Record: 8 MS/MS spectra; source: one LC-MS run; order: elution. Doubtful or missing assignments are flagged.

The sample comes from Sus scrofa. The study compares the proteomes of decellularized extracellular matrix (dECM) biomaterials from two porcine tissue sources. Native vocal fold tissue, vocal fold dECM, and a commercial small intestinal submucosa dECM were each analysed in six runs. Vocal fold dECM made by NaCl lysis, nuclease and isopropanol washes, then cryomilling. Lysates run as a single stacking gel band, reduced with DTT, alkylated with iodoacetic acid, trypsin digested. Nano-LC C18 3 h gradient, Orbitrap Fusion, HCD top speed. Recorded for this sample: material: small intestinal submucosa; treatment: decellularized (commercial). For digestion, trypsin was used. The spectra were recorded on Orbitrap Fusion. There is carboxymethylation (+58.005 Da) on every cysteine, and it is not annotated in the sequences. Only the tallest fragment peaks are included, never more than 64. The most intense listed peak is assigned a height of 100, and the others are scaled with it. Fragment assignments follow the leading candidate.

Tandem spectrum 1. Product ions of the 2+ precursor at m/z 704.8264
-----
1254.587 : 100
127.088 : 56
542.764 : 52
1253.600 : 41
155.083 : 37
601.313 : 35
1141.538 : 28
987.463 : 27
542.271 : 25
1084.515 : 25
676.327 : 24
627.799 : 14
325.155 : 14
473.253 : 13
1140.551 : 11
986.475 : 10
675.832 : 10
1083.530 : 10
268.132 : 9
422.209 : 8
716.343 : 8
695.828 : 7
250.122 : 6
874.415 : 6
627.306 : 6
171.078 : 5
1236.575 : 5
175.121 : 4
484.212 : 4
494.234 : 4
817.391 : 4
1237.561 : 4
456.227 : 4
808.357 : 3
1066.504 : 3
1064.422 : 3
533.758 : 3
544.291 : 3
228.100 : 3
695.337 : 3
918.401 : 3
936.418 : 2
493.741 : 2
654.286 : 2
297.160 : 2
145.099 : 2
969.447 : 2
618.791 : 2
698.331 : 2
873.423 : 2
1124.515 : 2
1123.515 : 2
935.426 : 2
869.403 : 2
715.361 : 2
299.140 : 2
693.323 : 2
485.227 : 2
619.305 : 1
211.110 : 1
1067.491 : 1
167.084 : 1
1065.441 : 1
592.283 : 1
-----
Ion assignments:
m/z 175.12: y1 +R
m/z 987.46: y10
m/z 494.23: y10^2
m/z 1084.52: y11 +P
m/z 542.76: y11^2
m/z 1141.54: y12 +G
m/z 1254.59: y13 +P(ox)
m/z 627.80: y13^2
m/z 676.33: y14^2 +P
m/z 155.08: b2 +GP
m/z 268.13: b3 +P(ox)
m/z 325.16: b4 +G
m/z 422.21: b5 +P
m/z 935.43: b11
m/z 456.23: y4-H2O
m/z 969.45: y10-H2O
m/z 485.23: y10-H2O^2
m/z 1066.50: y11-H2O
m/z 1067.49: y11-NH3
m/z 533.76: y11-H2O^2
m/z 1124.52: y12-NH3
m/z 1236.58: y13-H2O
m/z 1237.56: y13-NH3
m/z 618.79: y13-H2O^2
m/z 250.12: b3-H2O
m/z 918.40: b11-NH3
m/z 127.09: a2
m/z 297.16: a4
m/z 695.83: precursor-H2O^2
m/z 171.08: internal-P(ox)G
m/z 211.11: internal-PP(ox)
Best match: GPP(ox)GPTGANGP(ox)P(ox)GER - 40%
Measured neutral mass: 1407.638 Da

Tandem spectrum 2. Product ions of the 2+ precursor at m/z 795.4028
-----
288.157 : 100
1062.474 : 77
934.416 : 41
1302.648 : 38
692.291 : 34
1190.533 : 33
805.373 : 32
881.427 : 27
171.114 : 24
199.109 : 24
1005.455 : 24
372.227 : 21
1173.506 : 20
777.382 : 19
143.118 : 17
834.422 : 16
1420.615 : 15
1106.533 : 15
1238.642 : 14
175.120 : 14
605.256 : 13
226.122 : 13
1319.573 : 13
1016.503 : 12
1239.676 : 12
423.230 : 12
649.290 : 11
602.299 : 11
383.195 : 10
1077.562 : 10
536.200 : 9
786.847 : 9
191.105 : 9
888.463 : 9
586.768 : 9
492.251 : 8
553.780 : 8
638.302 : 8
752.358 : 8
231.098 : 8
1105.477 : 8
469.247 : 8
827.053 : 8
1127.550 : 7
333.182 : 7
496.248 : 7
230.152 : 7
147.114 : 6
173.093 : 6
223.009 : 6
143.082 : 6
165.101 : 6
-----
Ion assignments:
m/z 191.11: y2 +TA
m/z 288.16: y3 +P
m/z 469.25: b5
m/z 881.43: b9
m/z 1106.53: b11 +PQ
m/z 553.78: b11^2
m/z 602.30: b12^2 +P
m/z 1302.65: b13 +V
m/z 173.09: y2-H2O
m/z 226.12: b3-NH3
m/z 492.25: internal-PEPPA
m/z 638.30: internal-PPAM(ox)PQ
Best match: GGKPEPPAM(ox)PQPVPTA - 25% or GGKPEP(ox)PAMPQPVPTA - 5% or GGKPEPP(ox)AMPQPVPTA - 5%
Measured neutral mass: 1588.791 Da

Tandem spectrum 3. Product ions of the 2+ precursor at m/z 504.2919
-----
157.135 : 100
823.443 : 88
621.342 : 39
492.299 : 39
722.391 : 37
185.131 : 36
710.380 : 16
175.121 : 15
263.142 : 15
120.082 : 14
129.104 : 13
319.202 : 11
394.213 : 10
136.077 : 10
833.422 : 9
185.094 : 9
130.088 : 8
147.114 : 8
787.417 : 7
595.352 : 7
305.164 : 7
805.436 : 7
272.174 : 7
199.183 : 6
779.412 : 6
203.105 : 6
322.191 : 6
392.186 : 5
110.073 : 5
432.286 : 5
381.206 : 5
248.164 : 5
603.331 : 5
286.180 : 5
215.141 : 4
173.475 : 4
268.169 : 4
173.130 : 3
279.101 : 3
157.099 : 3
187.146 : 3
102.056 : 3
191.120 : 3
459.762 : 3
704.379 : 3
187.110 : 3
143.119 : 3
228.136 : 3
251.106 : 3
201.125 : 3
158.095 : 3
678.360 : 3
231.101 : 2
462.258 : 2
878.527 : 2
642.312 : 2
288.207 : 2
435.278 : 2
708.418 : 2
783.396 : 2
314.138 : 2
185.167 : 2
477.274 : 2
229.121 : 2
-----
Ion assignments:
m/z 147.11: y1 +K
m/z 248.16: y2 +T
m/z 319.20: y3 +A
m/z 432.29: y4 +I
m/z 595.35: y5 +Y
m/z 710.38: y6 +N(deam)
m/z 185.13: b2 +AI
m/z 129.10: y1-H2O
m/z 130.09: y1-NH3
m/z 157.14: a2
m/z 201.13: internal-LN(deam)-CO
m/z 229.12: internal-LN(deam)
m/z 251.11: internal-N(deam)Y-CO
m/z 268.17: internal-IAT-H2O
m/z 279.10: internal-N(deam)Y
m/z 286.18: internal-IAT
m/z 392.19: internal-LN(deam)Y
m/z 136.08: imm(Y)
Best match: AILN(deam)YIATK - 99%
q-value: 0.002; Measured neutral mass: 1006.569 Da

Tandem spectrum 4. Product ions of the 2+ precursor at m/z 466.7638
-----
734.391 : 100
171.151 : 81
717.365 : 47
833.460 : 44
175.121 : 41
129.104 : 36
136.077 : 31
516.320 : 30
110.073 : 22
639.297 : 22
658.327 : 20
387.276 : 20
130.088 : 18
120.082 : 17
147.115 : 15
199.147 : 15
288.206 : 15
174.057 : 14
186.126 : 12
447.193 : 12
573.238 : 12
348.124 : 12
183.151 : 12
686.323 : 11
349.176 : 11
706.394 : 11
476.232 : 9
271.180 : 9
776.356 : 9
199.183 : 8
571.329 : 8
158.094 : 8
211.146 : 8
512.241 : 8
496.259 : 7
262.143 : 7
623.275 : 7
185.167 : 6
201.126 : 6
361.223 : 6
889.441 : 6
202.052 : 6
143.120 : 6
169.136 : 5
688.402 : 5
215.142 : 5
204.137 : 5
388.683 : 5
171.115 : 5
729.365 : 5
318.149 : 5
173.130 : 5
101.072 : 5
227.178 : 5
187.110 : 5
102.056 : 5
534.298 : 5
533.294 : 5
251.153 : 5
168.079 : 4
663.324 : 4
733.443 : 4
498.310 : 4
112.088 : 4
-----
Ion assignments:
m/z 175.12: y1 +R
m/z 288.21: y2 +L
m/z 387.28: y3 +V
m/z 516.32: y4 +E
m/z 734.39: y5 +W(diox)
m/z 833.46: y6 +V
m/z 199.15: b2 +VV
m/z 158.09: y1-NH3
m/z 271.18: y2-NH3
m/z 498.31: y4-H2O
m/z 717.37: y5-NH3
m/z 171.15: a2
m/z 318.15: internal-VW(diox)
m/z 348.12: internal-W(diox)E
m/z 447.19: internal-VW(diox)E
m/z 102.06: imm(E)
m/z 112.09: imm(R-NH3)
Best match: VVW(diox)EVLR - 90%
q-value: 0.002; Measured neutral mass: 931.513 Da

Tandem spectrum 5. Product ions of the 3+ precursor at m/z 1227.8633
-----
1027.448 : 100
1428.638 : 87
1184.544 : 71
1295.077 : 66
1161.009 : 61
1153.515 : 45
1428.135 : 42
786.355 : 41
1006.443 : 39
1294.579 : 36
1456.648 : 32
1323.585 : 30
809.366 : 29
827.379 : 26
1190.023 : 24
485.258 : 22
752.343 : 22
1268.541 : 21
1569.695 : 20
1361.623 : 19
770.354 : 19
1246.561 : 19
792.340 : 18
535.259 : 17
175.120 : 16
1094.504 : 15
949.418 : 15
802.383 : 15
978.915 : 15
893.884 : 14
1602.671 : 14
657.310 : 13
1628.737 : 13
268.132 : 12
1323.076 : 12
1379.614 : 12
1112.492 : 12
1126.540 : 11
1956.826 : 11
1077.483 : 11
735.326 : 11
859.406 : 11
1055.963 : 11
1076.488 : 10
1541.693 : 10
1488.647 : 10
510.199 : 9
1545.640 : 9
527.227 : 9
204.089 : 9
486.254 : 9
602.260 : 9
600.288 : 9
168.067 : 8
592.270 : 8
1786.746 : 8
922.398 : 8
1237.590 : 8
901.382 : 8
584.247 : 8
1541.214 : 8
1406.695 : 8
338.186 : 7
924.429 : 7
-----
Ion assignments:
m/z 175.12: y1 +R
m/z 338.19: y2 +Y
m/z 485.26: y3 +F
m/z 600.29: y4 +D
m/z 657.31: y5 +G
m/z 786.36: y6 +E
m/z 949.42: y7 +Y
m/z 1006.44: y8 +G
m/z 1153.52: y9 +F
m/z 1268.54: y10 +D
m/z 1488.65: y12 +GY
m/z 1545.64: y13 +G
m/z 1602.67: y14 +G
m/z 1786.75: y16 +PS
m/z 893.88: y16^2
m/z 922.40: y17^2 +G
m/z 1956.83: y18 +P(ox)
m/z 978.92: y18^2
m/z 1027.45: y19^2 +P
m/z 1055.96: y20^2 +G
m/z 1112.49: y21^2 +P(ox)
m/z 1161.01: y22^2 +P
m/z 1294.58: y25^2 +PP(ox)G
m/z 1323.08: y26^2 +G
m/z 1379.61: y27^2 +P(ox)
m/z 1428.14: y28^2 +P
m/z 1456.65: y29^2 +G
m/z 602.26: b7
m/z 770.35: b9 +PA
m/z 827.38: b10 +G
m/z 924.43: b11 +P
m/z 1094.50: b13 +P(ox)G
m/z 1361.62: b16 +PP(ox)G
m/z 1628.74: b19 +PP(ox)G
m/z 527.23: b6-H2O
m/z 584.25: b7-H2O
m/z 752.34: b9-H2O
m/z 809.37: b10-H2O
m/z 1076.49: b13-H2O
m/z 1077.48: b13-NH3
m/z 268.13: internal-GPP(ox)
m/z 535.26: internal-PP(ox)GPP(ox)G
m/z 1295.08: y25^2 isotope
m/z 1323.59: y26^2 isotope
m/z 1428.64: y28^2 isotope
Best match: GSQGSQGPAGPP(ox)GPP(ox)GPP(ox)GPP(ox)GPSGGGYDFGYEGDFYR - 75%
Measured neutral mass: 3680.568 Da

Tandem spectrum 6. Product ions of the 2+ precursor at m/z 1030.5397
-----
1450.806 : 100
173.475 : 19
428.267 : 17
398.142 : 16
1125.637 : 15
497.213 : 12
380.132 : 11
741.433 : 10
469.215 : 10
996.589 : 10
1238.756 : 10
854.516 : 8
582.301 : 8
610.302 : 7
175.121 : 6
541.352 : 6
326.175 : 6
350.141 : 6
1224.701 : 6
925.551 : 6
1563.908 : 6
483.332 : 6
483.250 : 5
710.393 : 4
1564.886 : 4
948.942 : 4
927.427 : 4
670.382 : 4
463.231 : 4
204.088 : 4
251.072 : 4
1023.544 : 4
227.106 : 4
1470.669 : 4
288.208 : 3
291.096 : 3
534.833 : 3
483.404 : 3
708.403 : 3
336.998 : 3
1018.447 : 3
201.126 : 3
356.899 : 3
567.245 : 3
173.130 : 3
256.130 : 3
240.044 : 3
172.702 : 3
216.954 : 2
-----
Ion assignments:
m/z 175.12: y1 +R
m/z 428.27: y4 +PGV
m/z 541.35: y5 +I
m/z 741.43: y7 +AE
m/z 854.52: y8 +L
m/z 925.55: y9 +A
m/z 996.59: y10 +A
m/z 1125.64: y11 +E
m/z 1224.70: y12 +V
m/z 1450.81: y14 +PE
m/z 1563.91: y15 +L
m/z 398.14: b3 +FSM(diox)
m/z 497.21: b4 +V
m/z 610.30: b5 +L
m/z 380.13: b3-H2O
m/z 469.22: a4
m/z 582.30: a5
m/z 227.11: internal-PE
m/z 251.07: internal-SM(diox)
m/z 326.18: internal-PEV
m/z 350.14: internal-SM(diox)V
Best match: FSM(diox)VLPEVEAALAEIPGVR - 85%
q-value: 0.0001; Source protein: Isochorismatase domain-containing protein 1 (ISOC1, A0A5G2QNV7); Taxon: Sus scrofa; Measured neutral mass: 2059.065 Da

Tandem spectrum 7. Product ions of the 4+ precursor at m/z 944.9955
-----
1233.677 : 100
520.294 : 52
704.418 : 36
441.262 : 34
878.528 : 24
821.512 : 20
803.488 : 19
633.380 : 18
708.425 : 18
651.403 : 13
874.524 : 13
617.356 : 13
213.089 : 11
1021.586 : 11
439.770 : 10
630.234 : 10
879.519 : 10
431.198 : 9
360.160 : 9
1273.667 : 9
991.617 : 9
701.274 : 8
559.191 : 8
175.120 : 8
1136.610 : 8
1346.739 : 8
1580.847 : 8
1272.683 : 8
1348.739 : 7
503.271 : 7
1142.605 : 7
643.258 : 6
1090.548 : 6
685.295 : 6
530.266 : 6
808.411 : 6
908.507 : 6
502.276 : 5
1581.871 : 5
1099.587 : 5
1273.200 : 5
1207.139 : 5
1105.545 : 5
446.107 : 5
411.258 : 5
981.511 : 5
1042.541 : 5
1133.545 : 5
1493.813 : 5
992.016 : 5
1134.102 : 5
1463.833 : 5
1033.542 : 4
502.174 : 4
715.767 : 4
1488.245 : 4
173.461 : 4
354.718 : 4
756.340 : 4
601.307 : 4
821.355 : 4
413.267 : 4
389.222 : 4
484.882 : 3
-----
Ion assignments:
m/z 175.12: y1 +R
m/z 520.29: y4 +PTF
m/z 633.38: y5 +I
m/z 704.42: y6 +A
m/z 803.49: y7 +V
m/z 874.52: y8 +A
m/z 1021.59: y9 +F
m/z 1136.61: y10 +D
m/z 1233.68: y11 +P
m/z 1493.81: y13 +FI
m/z 1580.85: y14 +S
m/z 441.26: b5
m/z 651.40: b7 +PI
m/z 708.43: b8 +G
m/z 354.72: b8^2
m/z 821.51: b9 +I
m/z 411.26: b9^2
m/z 878.53: b10 +G
m/z 439.77: b10^2
m/z 991.62: b11 +I
m/z 617.36: b14^2 +GNA
m/z 1348.74: b15 +D
m/z 992.02: b20^2
m/z 1042.54: b21^2 +T
m/z 1142.61: b23^2 +IS
m/z 1272.68: b25^2 +FI
m/z 502.28: y4-H2O
m/z 503.27: y4-NH3
m/z 1033.54: b21-H2O^2
m/z 1134.10: b23-NH3^2
m/z 1207.14: b24-H2O^2
m/z 413.27: a5
m/z 213.09: internal-PD
m/z 360.16: internal-PDF
m/z 389.22: internal-FAVA
m/z 431.20: internal-PDFA
m/z 530.27: internal-PDFAV
m/z 601.31: internal-PDFAVA
Best match: RGGAVPIGIGIGNADITEM(diox)QTISFIPDFAVAIPTFR - 80%
Measured neutral mass: 3775.953 Da

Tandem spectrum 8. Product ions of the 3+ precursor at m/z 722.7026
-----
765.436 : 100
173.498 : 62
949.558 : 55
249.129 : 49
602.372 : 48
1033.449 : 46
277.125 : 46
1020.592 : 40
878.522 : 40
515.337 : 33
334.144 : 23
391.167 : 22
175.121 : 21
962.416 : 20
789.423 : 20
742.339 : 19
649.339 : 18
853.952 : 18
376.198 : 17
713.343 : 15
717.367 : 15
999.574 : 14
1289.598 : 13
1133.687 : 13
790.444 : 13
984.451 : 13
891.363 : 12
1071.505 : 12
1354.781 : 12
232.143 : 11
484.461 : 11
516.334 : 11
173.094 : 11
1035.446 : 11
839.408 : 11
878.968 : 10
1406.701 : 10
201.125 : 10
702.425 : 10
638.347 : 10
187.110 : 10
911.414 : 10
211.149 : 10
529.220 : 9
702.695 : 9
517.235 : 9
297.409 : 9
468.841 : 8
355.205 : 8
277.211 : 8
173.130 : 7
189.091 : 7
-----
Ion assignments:
m/z 175.12: y1 +R
m/z 232.14: y2 +G
m/z 515.34: y5 +GLL
m/z 602.37: y6 +S
m/z 765.44: y7 +Y
m/z 878.52: y8 +I
m/z 949.56: y9 +A
m/z 1020.59: y10 +A
m/z 1133.69: y11 +L
m/z 277.13: b2 +M(diox)L
m/z 376.20: b3 +V
m/z 891.36: b8
m/z 962.42: b9 +A
m/z 1033.45: b10 +A
m/z 249.13: a2
Best match: M(diox)LVEPACGAALAAIYSGLLGR - 85%
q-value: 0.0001; Measured neutral mass: 2165.086 Da